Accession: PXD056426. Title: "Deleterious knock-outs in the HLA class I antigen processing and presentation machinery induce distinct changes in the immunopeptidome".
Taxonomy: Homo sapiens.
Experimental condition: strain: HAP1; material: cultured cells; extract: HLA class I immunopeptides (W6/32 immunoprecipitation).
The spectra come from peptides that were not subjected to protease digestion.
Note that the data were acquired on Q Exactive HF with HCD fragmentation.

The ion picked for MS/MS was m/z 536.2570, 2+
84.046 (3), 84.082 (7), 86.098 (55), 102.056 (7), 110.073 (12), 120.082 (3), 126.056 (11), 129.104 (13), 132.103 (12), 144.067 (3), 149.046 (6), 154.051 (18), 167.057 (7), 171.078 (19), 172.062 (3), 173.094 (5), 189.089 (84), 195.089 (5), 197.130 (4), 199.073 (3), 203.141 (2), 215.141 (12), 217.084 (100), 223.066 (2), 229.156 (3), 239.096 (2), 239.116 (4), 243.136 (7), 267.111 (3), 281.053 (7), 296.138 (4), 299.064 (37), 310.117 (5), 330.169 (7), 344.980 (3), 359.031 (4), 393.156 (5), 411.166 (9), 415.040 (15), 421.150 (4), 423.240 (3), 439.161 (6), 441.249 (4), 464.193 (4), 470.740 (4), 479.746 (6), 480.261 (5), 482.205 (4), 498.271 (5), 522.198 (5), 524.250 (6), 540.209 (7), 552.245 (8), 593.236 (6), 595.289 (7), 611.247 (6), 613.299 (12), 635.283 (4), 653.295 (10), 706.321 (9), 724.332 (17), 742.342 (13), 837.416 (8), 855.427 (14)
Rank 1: SELEDGHTAL (prob. 99%)
Modifications: none; Mass error: +10.7 ppm; Share of listed intensity explained: 62%; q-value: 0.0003; Protein match: Protein RRP5 homolog (PDCD11, Q14690); Location: 1123-1132; Species: Homo sapiens; Observed mass: 1070.499 Da
Explained peaks:
84.046 3 imm. E-H2O
84.082 7 ?
86.098 55 imm. L/I
102.056 7 imm. E
110.073 12 imm. H
120.082 3 ?
126.056 11 ?
129.104 13 ?
132.103 12 y1
144.067 3 ?
149.046 6 ?
154.051 18 ?
167.057 7 ?
171.078 19 ?
172.062 3 ?
173.094 5 internal-TA
189.089 84 a2
195.089 5 internal-GH
197.130 4 ?
199.073 3 b2-H2O
203.141 2 y2
215.141 12 internal-EL-CO
217.084 100 b2
223.066 2 ?
229.156 3 ?
239.096 2 ?
239.116 4 internal-HT
243.136 7 internal-EL
267.111 3 ?
281.053 7 ?
296.138 4 internal-GHT
299.064 37 ?
310.117 5 internal-DGH
330.169 7 b3
344.980 3 ?
359.031 4 ?
393.156 5 ?
411.166 9 internal-DGHT
415.040 15 ?
421.150 4 ?
423.240 3 y4-H2O
439.161 6 internal-EDGH
441.249 4 y4
464.193 4 ?
470.740 4 ?
479.746 6 ?
480.261 5 y5-H2O
482.205 4 ?
498.271 5 y5
522.198 5 ?
524.250 6 ?
540.209 7 ?
552.245 8 ?
593.236 6 ?
595.289 7 y6-H2O
611.247 6 ?
613.299 12 y6
635.283 4 ?
653.295 10 ?
706.321 9 ?
724.332 17 y7-H2O
742.342 13 y7
837.416 8 y8-H2O
855.427 14 y8